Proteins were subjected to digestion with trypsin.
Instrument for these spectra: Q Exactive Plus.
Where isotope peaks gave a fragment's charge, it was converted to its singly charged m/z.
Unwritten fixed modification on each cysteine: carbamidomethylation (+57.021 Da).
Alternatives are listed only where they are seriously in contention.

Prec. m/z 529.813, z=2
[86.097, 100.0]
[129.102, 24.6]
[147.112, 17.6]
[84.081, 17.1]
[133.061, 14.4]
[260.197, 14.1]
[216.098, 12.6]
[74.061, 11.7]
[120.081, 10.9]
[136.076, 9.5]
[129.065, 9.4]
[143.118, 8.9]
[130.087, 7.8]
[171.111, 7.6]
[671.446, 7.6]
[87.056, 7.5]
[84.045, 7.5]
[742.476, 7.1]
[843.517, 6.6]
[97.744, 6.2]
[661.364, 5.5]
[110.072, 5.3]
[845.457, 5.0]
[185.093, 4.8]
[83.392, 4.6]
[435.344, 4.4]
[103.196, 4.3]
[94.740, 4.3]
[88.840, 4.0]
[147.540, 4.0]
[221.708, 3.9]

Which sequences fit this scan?
TNTANLALLK - very high

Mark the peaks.
y1 147.112 | y2 260.197 | y6 671.446 | y7 742.476 | y8 843.517 | b2 216.098 | y1-H2O 129.102 | y1-NH3 130.087 | a1 74.061 | imm K-NH3 84.081 | imm L/I 86.097 | imm N 87.056

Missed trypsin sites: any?
None present.

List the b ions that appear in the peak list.
b2.

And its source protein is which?
Alpha-2-macroglobulin family protein (SAMN05444388_103406, A0A1M5LCA2), residues 351 to 360.

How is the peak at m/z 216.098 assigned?
Ion: b2. m/z: 216.098. Corresponds to the first 2 residues (TN), charge 1+.